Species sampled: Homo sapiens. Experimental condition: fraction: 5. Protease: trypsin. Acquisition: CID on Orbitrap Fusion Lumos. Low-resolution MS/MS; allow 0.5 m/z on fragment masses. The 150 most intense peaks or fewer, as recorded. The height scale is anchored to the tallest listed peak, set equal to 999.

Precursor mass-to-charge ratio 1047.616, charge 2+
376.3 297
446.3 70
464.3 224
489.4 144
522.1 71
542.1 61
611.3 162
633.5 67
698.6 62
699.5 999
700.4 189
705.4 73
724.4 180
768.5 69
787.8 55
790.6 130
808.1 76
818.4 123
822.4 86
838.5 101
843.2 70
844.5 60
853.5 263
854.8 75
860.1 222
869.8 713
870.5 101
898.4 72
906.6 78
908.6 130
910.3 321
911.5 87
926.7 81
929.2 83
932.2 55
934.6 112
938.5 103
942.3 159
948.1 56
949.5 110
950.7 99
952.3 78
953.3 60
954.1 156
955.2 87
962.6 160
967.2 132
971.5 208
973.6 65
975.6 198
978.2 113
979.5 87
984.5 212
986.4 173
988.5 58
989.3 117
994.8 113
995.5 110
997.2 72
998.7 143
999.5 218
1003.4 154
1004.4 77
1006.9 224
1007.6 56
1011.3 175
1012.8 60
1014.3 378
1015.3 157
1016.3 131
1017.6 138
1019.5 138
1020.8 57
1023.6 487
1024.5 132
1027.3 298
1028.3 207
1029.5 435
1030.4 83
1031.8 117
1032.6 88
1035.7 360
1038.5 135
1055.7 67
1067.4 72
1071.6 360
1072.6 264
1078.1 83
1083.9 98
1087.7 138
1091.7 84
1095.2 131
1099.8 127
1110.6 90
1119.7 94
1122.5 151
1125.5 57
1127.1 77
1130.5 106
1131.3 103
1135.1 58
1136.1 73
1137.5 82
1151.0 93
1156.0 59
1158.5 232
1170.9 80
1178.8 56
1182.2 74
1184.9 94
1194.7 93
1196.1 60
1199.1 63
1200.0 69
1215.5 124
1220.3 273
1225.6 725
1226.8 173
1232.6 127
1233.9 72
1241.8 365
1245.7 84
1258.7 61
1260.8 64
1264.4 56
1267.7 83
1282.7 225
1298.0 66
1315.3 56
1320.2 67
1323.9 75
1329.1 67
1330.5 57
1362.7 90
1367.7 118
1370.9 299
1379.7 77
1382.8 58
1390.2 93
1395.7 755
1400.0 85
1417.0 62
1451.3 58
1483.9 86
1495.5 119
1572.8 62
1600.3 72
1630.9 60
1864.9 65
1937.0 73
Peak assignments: 699.5 is y(4)+ | 1395.7 is b(11)+ | 1225.6 is b(9)+ | 869.8 is y(6)+ | 1023.6 is b(7)+ | 1241.8 is y(10)+ | 1071.6 is y(8)+ | 910.3 is b(6)+ | 1370.9 is y(11)+ | 376.3 is y(1)+ | 1072.6 is y(8)+ M+1 | 853.5 is b(5)+ | 1282.7 is b(10)+ | 464.3 is b(2)+ | 984.5 is y(7)+ | 700.4 is y(4)+ M+1 | 724.4 is b(4)+ | 1226.8 is b(9)+ M+1 | 611.3 is b(3)+ | 489.4 is y(2)+ | 1038.5 is precursor-H2O++ | 1024.5 is b(7)+ M+1 | 1367.7 is a(11)+ | 1110.6 is b(8)+ | 911.5 is b(6)+ M+1 | 1483.9 is y(12)+ | 446.3 is b(2)-H2O+ | 1630.9 is y(13)+
Proposed peptide: [TMT6plex]-SFFIEGISDGIPLLK[TMT6plex]
Match probability: 99%
Alternatives: -
PTMs: a TMT 6/10/11-plex tag on the N-terminus and a TMT 6/10/11-plex tag on K15; Calculated mass: 2093.2178 Da; Bond coverage: 12 of 14; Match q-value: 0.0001; Residues the ladder does not order: S1-F2, P12-L13